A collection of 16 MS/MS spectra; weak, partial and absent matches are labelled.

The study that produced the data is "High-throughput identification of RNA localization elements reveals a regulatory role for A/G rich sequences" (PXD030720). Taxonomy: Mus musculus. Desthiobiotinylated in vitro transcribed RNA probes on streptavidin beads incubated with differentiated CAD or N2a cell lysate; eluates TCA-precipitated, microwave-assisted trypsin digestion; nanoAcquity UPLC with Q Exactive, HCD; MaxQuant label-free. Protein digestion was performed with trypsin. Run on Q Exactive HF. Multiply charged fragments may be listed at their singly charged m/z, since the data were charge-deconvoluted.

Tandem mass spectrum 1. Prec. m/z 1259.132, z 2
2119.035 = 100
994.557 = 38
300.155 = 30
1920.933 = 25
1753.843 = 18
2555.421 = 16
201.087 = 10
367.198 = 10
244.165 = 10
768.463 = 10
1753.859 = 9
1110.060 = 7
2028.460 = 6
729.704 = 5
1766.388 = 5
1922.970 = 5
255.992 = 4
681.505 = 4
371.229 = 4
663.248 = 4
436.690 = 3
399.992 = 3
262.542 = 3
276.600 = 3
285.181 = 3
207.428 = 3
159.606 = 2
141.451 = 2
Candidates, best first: {"AEVVPTPAPQTDAMDPEPLSQVPK": "fairly high"}
Peak annotations: b2 201.087; y2 244.165; b3 300.155; PTPA internal 367.198; y7 768.463; y9 994.557; y18 1920.933; y20 2119.035

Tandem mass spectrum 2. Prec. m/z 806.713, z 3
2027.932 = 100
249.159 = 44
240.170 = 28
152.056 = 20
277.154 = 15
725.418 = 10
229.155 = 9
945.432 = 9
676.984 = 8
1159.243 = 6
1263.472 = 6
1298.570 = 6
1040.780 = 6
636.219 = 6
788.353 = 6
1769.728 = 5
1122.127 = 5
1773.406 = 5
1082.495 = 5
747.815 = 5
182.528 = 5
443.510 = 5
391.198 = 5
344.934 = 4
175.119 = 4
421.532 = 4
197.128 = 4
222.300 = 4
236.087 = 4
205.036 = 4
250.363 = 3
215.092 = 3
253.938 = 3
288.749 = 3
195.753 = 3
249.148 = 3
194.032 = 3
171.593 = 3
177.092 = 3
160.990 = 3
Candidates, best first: {"LYNPENIYLSEHGGGAGNNWGR": "fairly high"}
Peak annotations: y1 175.119; a2 249.159; b2 277.154; b3 391.198; y10 945.432; y11 1082.495; y13 1298.570; y19 2027.932

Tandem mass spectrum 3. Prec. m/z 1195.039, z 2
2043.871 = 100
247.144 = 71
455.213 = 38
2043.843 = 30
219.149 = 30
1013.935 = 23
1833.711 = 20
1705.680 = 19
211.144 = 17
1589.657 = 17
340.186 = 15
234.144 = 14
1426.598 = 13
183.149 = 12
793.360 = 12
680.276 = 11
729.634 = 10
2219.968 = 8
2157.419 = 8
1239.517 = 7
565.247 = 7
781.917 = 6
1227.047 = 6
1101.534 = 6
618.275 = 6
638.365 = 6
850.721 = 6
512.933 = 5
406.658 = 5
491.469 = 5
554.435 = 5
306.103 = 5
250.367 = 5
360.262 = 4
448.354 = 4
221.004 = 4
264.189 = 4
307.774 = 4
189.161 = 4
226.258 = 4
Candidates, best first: {"VFVPIEDYFNNEELDSEDSK": "fairly high"}
Peak annotations: PI-28 internal 183.149; PI internal 211.144; a2 219.149; y2 234.144; b2 247.144; PIE internal 340.186; PIED internal 455.213; y5 565.247; PIEDY internal 618.275; y6 680.276; y7 793.360; y17-17^2 1013.935; y12 1426.598; y13 1589.657; y15 1833.711; y17 2043.871

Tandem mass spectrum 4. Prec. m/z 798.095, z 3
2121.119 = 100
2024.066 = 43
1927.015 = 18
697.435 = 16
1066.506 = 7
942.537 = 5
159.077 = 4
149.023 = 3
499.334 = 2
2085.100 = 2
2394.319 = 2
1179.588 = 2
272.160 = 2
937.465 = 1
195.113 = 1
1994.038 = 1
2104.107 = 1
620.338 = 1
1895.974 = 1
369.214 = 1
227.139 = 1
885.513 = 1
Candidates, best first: {"SALPPPSLQTSEELGSTPTPVRK": "fairly high"}
Peak annotations: b2 159.077; PP internal 195.113; b3 272.160; b4 369.214; y4 499.334; PPPSLQ internal 620.338; y6 697.435; y8 885.513; y9 942.537; y18 1927.015; y19 2024.066; y20-17 2104.107; y20 2121.119

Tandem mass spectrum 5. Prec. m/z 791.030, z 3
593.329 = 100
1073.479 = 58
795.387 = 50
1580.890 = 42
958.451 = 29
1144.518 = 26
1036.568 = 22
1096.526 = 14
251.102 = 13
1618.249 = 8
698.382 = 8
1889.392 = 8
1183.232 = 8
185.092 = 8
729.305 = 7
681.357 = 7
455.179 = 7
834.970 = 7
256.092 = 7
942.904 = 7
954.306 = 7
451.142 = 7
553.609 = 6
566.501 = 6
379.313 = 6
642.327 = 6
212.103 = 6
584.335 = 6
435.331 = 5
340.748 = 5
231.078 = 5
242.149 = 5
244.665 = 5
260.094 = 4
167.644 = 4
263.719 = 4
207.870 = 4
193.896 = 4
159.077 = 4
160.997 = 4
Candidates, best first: {"DKLNINPEDGMADYSDPSYVK": "fairly high"}
Peak annotations: PS internal 185.092; NP internal 212.103; YS internal 251.102; b5 584.335; y5 593.329; b6-17 681.357; b6 698.382; y7 795.387; y8 958.451; y9 1073.479; b10 1096.526; y10 1144.518

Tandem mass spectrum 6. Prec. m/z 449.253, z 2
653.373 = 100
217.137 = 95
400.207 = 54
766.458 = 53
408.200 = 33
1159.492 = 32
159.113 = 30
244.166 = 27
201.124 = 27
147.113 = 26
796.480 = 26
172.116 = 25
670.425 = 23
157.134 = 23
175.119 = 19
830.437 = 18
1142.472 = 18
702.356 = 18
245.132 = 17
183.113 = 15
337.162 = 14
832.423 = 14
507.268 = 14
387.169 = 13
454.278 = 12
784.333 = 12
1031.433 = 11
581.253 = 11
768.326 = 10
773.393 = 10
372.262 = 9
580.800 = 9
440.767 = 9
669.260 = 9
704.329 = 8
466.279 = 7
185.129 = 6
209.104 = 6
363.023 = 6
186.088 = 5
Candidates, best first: {"MLAQHAVK": "high"}
Peak annotations: y1 147.113; a2 217.137; b2 245.132; AQH internal 337.162; AQHA internal 408.200; y4 454.278; y6 653.373; y7 766.458

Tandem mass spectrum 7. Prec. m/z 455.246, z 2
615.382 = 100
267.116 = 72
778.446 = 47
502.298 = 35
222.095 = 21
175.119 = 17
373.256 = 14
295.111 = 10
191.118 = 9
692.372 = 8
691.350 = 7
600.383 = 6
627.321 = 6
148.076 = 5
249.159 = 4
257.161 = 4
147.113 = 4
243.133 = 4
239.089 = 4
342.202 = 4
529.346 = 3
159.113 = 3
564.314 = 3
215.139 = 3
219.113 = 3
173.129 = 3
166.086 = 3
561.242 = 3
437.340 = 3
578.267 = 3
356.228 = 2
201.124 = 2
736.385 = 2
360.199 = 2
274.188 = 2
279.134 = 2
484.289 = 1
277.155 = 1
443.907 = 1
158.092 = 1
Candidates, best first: {"MYLEVVR": "high"}
Peak annotations: y1-17 158.092; y1 175.119; LE-28 internal 215.139; LE internal 243.133; YL-28 internal 249.159; y2-17 257.161; a2 267.116; y2 274.188; YL internal 277.155; b2 295.111; LEV internal 342.202; y3-17 356.228; y3 373.256; y4-18 484.289; y4 502.298; y5 615.382; y6 778.446

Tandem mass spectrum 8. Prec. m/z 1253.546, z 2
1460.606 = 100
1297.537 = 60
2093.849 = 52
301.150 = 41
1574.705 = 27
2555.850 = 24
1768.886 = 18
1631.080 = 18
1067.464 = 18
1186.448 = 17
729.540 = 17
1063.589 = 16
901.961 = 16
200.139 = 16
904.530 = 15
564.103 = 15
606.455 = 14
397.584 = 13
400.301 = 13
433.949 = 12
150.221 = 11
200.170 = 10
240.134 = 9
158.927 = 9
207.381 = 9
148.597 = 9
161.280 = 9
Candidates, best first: {"VSNISADDMLYTETDLEESMDK": "low"}
Peak annotations: b3 301.150; y9 1067.464; y11 1297.537; y12 1460.606

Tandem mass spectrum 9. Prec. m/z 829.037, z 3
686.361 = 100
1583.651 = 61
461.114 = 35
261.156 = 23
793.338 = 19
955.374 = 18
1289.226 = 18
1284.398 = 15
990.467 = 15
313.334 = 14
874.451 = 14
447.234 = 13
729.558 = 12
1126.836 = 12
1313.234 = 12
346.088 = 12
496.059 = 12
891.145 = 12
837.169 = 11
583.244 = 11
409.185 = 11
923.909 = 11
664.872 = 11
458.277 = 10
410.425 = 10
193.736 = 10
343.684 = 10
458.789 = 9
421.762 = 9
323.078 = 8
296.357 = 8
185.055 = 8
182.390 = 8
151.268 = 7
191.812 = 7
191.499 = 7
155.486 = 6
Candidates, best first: {"QYLEDSSAEASSDLDTSPAAWNK": "low"}
Peak annotations: y2 261.156; y6^2 343.684; y3 447.234; y6 686.361

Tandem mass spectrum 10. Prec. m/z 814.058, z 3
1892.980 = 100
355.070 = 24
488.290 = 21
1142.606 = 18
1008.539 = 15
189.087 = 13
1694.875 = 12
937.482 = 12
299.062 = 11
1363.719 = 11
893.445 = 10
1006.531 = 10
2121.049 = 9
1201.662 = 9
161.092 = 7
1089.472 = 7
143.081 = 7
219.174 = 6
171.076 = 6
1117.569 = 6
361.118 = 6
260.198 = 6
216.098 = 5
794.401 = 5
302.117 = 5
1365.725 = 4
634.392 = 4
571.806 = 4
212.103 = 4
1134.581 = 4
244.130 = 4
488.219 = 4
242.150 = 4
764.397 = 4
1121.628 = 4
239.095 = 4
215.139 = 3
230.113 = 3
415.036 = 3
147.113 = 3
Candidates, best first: {"STMDNPTTTQYANLMHNFILK": "fairly high"}
Peak annotations: y1 147.113; a2 161.092; b2-18 171.076; b2 189.087; y2 260.198; b3-18 302.117; y5 634.392; y16-18^2 937.482; y11 1363.719; y18 2121.049

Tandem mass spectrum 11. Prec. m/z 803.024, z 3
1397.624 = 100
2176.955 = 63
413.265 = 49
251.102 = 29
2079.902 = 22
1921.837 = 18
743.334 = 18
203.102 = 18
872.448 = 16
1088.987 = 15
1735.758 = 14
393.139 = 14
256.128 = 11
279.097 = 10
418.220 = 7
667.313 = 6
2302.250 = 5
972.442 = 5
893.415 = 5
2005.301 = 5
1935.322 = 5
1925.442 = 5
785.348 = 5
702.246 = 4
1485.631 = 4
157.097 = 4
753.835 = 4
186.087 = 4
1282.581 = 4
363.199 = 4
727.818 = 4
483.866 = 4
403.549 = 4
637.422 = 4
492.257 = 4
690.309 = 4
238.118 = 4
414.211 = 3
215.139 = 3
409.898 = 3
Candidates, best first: {"TEPSAWTQDTGDTNANGKDWGR": "fairly high"}
Peak annotations: a2 203.102; PSA-18 internal 238.118; PSA internal 256.128; y3 418.220; y14^2 753.835; y20^2 1088.987; y16 1735.758; y17 1921.837; y19 2079.902; y20 2176.955

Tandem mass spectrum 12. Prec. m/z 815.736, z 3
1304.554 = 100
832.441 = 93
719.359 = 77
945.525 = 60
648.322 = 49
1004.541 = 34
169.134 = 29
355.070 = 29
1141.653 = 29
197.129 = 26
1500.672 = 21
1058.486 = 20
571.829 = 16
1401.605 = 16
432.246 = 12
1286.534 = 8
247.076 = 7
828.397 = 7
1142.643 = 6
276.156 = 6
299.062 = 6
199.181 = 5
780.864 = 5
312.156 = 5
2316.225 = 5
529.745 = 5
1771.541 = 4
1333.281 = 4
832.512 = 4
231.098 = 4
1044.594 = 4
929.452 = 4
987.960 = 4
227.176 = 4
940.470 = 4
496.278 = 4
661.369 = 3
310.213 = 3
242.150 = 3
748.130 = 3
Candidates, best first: {"IPFYGSYTEMDPVIIASEGVEK": "high"}
Peak annotations: PV-28 internal 169.134; PV internal 197.129; II-28 internal 199.181; II internal 227.176; TE internal 231.098; MD internal 247.076; y2 276.156; PVI internal 310.213; DPV internal 312.156; y4 432.246; y6 648.322; y7 719.359; b7 828.397; y8 832.441; b8 929.452; y9 945.525; y10 1044.594; b9 1058.486; y11 1141.653; b11-18 1286.534; b11 1304.554; b12 1401.605; b13 1500.672

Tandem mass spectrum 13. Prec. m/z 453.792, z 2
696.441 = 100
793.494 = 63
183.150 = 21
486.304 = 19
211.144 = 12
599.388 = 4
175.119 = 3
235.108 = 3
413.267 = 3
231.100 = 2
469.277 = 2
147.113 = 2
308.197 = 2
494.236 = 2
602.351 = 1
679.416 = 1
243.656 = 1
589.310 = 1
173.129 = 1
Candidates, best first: {"LPPLPTIR": "high"}
Peak annotations: y1 175.119; a2 183.150; b2 211.144; y4^2 243.656; b3 308.197; y4-17 469.277; y4 486.304; y5 599.388; y6-17 679.416; y6 696.441; y7 793.494

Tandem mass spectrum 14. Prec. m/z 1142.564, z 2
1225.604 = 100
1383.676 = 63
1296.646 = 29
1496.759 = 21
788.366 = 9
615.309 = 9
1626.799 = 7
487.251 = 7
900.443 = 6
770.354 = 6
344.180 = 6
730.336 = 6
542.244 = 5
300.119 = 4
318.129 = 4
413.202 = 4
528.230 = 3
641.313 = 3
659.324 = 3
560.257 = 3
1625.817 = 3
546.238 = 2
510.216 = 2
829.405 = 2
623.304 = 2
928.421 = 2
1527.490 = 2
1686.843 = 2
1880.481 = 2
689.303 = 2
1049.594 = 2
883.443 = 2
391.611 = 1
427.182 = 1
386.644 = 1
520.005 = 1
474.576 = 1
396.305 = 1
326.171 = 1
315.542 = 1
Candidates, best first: {"EVSETLEISAPVEAVDQGGPEK": "high"}
Peak annotations: SET-18 internal 300.119; SET internal 318.129; PVE internal 326.171; ETL internal 344.180; y4-17 413.202; b4-18 427.182; y5 487.251; b5-18 528.230; b5 546.238; y6 615.309; b6-18 641.313; b6 659.324; y7 730.336; b7-18 770.354; b7 788.366; y8 829.405; b8-18 883.443; y9 900.443; y12 1225.604; y13 1296.646; y14 1383.676; y15 1496.759

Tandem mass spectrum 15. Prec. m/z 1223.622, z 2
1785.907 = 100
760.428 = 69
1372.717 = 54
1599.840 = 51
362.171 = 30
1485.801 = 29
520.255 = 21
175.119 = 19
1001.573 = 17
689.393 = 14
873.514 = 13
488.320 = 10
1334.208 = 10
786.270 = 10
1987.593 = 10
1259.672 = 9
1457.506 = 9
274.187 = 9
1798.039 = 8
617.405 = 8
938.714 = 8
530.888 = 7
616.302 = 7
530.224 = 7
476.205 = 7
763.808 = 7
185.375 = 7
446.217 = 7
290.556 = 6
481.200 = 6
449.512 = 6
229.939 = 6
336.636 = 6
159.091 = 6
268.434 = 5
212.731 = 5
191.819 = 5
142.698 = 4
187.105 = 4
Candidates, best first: {"VFDWIDANLNEQQIASNTLVR": "high"}
Peak annotations: imm(W) 159.091; y1 175.119; y2 274.187; b3 362.171; y4 488.320; DWID internal 530.224; y6 689.393; y7 760.428; y8 873.514; y9 1001.573; y12 1372.717; y13 1485.801; y14 1599.840; y16 1785.907

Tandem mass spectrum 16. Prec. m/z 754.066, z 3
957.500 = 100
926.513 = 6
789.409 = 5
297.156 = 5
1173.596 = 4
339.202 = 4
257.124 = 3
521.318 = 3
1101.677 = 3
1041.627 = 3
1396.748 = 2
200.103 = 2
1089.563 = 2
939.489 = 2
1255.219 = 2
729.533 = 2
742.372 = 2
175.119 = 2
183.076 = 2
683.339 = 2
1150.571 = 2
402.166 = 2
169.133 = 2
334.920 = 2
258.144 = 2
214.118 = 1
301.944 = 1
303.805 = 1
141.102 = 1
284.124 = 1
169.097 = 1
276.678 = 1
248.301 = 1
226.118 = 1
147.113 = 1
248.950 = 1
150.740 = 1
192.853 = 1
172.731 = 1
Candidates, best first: {"AQGLYETINVTIPAGIQTDQK": "fairly high"}
Peak annotations: PA-28 internal 141.102; y1 147.113; PA internal 169.097; b2-17 183.076; b2 200.103; NV internal 214.118; PAG internal 226.118; b3 257.124; y2-17 258.144; IPAG internal 339.202; y7 789.409; y9-18 939.489; y9 957.500; b10 1089.563